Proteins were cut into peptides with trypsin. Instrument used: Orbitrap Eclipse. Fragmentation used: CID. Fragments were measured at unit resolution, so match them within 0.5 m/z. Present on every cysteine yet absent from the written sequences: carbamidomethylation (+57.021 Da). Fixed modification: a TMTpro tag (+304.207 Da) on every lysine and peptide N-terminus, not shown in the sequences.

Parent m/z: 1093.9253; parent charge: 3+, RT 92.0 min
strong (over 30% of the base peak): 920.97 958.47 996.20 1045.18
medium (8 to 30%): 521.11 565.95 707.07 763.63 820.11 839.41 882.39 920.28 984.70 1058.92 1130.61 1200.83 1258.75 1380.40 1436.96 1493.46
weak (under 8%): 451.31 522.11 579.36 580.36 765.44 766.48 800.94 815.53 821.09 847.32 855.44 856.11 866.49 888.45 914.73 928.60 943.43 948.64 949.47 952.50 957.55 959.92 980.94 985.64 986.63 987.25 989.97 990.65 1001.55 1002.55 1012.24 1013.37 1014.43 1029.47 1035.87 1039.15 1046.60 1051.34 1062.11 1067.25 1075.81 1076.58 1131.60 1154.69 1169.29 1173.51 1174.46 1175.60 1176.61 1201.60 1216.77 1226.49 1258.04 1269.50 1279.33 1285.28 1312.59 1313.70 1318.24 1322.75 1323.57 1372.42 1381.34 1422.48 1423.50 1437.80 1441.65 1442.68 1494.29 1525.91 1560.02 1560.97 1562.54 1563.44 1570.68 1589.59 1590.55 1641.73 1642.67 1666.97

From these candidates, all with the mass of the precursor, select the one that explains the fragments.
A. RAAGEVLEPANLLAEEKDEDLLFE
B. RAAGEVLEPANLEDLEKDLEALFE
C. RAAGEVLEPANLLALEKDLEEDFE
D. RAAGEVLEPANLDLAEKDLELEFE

A: RAAGEVLEPANLLAEEKDEDLLFE. Matches among the b and y ions: 25 for A, 10 for B, 14 for C and 12 for D.

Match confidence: confident
Fragment matches:
  996.20 b(22)(3+)
  958.47 b(21)(3+)
  920.97 b(20)(3+)
  1045.18 b(23)(3+)
  920.28 b(15)(2+)
  820.11 b(13)(2+)
  763.63 b(12)(2+)
  1380.40 b(20)(2+)
  1436.96 b(21)(2+)
  1493.46 b(22)(2+)
  839.41 b(18)(3+)
  521.11 y(4)
  565.95 b(8)(2+)
  1130.61 b(8)
  707.07 b(11)(2+)
  984.70 b(16)(2+)
  882.39 b(19)(3+)
  1200.83 b(17)(2+)
  1322.75 b(19)(2+)
  1131.60 b(8) M+1
  522.11 y(4) M+1
  1001.55 b(7)
  1641.73 y(11)
  1642.67 y(11) M+1
  1002.55 b(7) M+1
  765.44 y(6)
  1441.65 y(9)
  1312.59 y(8)
  1313.70 y(8) M+1
  1570.68 y(10)
  1442.68 y(9) M+1
  1525.91 b(12)
  888.45 b(6)